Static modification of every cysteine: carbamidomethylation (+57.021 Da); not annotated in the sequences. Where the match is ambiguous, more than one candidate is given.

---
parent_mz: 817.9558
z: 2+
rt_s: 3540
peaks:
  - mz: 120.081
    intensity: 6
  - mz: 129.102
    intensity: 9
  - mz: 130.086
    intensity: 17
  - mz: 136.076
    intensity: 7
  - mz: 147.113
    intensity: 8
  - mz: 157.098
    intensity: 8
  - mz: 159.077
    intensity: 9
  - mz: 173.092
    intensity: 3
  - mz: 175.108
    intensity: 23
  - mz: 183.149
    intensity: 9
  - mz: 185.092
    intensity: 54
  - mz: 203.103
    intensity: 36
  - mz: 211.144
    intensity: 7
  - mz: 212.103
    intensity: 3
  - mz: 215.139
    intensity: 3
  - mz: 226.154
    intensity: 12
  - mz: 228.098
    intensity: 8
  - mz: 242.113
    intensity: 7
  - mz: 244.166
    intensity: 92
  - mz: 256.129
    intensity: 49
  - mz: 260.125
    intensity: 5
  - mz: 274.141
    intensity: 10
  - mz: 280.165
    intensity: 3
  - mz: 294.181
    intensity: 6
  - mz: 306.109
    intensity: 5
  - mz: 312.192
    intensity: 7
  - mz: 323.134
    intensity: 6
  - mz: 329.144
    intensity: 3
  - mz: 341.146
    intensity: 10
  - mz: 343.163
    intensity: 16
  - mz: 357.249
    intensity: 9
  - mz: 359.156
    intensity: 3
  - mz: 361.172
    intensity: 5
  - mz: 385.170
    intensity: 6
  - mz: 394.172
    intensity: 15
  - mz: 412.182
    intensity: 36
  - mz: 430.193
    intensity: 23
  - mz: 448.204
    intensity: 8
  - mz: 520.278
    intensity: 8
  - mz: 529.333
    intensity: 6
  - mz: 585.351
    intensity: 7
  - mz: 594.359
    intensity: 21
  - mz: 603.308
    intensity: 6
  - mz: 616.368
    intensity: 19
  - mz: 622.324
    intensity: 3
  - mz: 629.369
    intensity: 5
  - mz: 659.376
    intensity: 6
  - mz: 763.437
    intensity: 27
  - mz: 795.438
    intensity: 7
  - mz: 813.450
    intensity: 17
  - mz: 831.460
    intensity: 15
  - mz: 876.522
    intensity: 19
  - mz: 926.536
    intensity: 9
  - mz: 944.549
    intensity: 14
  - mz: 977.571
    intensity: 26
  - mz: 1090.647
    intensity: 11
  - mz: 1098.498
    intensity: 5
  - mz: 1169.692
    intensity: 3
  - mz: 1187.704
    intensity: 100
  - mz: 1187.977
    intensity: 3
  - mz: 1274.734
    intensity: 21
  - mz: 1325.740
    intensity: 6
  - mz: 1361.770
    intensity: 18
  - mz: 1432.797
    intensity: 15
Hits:
* TTASSPLTLFSTAIPK, 0.99
Modifications: none; Formula: C74H123N17O24; Backbone bonds with an ion: 13 of 15; Order not fixed by the main ion series: T12-A13
Interpreted peaks: 120.081 is imm(F); 129.102 is y1-H2O+; 130.086 is y1-NH3+; 147.113 is y1+; 159.077 is AS internal; 173.092 is TA internal; 175.108 is a2+; 183.149 is PL-CO internal; 185.092 is b2-H2O+; 203.103 is b2+; 211.144 is PL internal; 215.139 is LT internal; 226.154 is y2-H2O+; 242.113 is TAS-H2O internal; 244.166 is y2+; 256.129 is b3-H2O+; 260.125 is TAS internal; 274.141 is b3+; 294.181 is PLT-H2O internal; 312.192 is PLT internal; 343.163 is b4-H2O+; 357.249 is y3+; 361.172 is b4+; 430.193 is b5-H2O+; 448.204 is b5+; 529.333 is y5+; 585.351 is y11-H2O++; 594.359 is y11++; 616.368 is y6+; 659.376 is PLTLFS internal; 763.437 is y7+; 876.522 is y8+; 977.571 is y9+; 1090.647 is y10+; 1169.692 is y11-H2O+; 1187.704 is y11+; 1274.734 is y12+; 1361.770 is y13+; 1432.797 is y14+

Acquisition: Source organism: Homo sapiens. The fragmentation method was HCD.